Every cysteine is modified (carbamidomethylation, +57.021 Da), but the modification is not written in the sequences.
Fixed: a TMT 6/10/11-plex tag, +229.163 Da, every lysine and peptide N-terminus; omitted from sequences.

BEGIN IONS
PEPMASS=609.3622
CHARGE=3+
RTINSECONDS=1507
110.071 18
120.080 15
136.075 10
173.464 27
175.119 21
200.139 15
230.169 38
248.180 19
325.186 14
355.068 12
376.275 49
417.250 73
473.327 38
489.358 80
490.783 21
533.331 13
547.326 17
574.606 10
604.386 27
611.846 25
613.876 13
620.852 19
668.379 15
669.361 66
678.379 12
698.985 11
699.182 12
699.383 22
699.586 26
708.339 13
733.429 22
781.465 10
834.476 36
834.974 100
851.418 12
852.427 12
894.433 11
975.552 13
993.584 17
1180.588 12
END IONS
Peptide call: MKDFIEN(+0.98)LK
Est. probability: 0.99
Modified residues: deamidation on N7
Chemical formula: C75[13C]12H143N14[15N]3O22S
Calculated monoisotopic mass: 1825.0628 Da
Precursor mass error: +1.1 ppm
Explained intensity: 45%
Protein match: AB hydrolase-1 domain-containing protein (CTHT_0024670, G0S5L4)
Fragment matches: {"120.080": "imm(F)", "230.169": "intact tag", "376.275": "y1+", "417.250": "b3++", "489.358": "y2+", "490.783": "b4++", "547.326": "b5++", "604.386": "y3+", "611.846": "b6++", "669.361": "b7++", "733.429": "y4+", "993.584": "y6+"}

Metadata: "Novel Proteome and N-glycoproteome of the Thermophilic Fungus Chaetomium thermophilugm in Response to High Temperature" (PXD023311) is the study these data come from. The sample was sourced from Thermochaetoides thermophila. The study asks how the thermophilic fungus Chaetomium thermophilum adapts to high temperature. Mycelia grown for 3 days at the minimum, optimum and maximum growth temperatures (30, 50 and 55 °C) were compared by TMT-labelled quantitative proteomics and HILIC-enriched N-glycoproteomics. Sample conditions: strain: CGMCC 3.17990; material: mycelium; medium: CCM medium; time: 3 days growth; temperature: 30, 50 and 55 °C mixed in one TMT set; fraction: 4. The protein sample was treated with trypsin for digestion. The peptide ions were fragmented by HCD; the mass spectrometer was Q Exactive Plus.